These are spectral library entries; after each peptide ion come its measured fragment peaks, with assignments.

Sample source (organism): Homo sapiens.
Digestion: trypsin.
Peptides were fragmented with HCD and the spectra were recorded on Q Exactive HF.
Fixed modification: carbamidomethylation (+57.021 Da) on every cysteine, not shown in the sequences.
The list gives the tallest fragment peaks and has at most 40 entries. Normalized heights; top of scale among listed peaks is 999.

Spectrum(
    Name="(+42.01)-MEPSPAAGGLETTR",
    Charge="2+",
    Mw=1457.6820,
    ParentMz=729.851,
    peakList=[(1171.552,51),(1156.599,459,"y12"),(1059.545,158,"y11"),(972.513,710,"y10"),(875.460,209,"y9"),(804.422,420,"y8"),(733.385,527,"y7"),(732.391,42),(721.329,50,"p-NH3^2+"),(676.366,108,"y6"),(578.804,196,"y12^2+"),(530.275,105,"y11^2+"),(506.256,54,"y4"),(486.760,999,"y10^2+"),(464.214,60),(448.221,47),(424.217,53,"int PSPAA"),(393.177,47),(377.215,87,"y3"),(353.183,109,"int PSPA"),(303.103,146,"b2"),(240.135,104,"int PAA"),(185.093,274,"int PS"),(175.119,105,"y1"),(174.059,223,"b1"),(169.097,174,"int PA"),(167.082,43,"int PS-H2O"),(159.092,156),(157.097,171,"int PS-CO"),(147.113,65),(146.064,159,"a1"),(141.103,94,"int PA-CO"),(136.076,73),(130.087,39),(129.103,110),(120.081,128),(110.072,48),(104.054,59,"immonium M"),(102.056,208,"immonium E"),(101.071,43)]
)
Certainty: very high, 99%

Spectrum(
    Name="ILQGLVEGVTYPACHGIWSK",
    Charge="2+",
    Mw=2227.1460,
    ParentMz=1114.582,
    peakList=[(1874.928,175),(1703.824,435,"y15"),(1604.762,639,"y14"),(1572.922,193),(1523.713,175),(1521.735,324),(1475.719,684,"y13"),(1418.683,180,"y12"),(1325.614,270),(1319.623,671,"y11"),(1276.719,356),(1218.570,299,"y10"),(1212.521,224),(1191.569,320),(1097.507,174),(1065.285,247),(1065.036,452),(1064.781,166),(1055.510,999,"y9"),(1009.557,163),(982.964,246),(887.423,182,"y7"),(800.404,187),(761.371,228),(699.361,178),(642.814,193),(628.331,217),(590.329,179,"y5"),(525.340,276,"b5"),(497.345,189,"a5"),(452.212,211),(420.224,231,"y3"),(412.257,423,"b4"),(378.180,209),(307.142,233),(303.082,192),(299.172,303,"int LQG"),(136.076,202,"immonium Y"),(110.072,287,"immonium H"),(101.071,265,"immonium Q")]
)
Certainty: very high, 99%